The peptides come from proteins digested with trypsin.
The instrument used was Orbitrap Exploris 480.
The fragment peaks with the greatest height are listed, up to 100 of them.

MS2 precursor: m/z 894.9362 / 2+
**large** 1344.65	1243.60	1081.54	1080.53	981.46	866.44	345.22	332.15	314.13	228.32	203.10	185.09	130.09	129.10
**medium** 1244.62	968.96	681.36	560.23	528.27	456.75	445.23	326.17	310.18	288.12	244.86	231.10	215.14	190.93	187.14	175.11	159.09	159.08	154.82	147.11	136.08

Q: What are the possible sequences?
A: TTEITYVDNAGNTVYK
Match probability: 0.99

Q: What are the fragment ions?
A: y1 147.11 | y2 310.18 | y6 681.36 | y8 866.44 | y9 981.46 | y10 1080.53 | y11 1243.60 | y12 1344.65 | b2 203.10 | b3 332.15 | b4 445.23 | y1-H2O 129.10 | y1-NH3 130.09 | b2-H2O 185.09 | b3-H2O 314.13 | b5-H2O 528.27 | a2 175.11 | int. IT-CO 187.14 | int. IT 215.14 | int. TE 231.10 | imm(Y) 136.08

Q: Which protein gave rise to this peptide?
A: Knh (knh, K7QVS8), residues 752 to 767.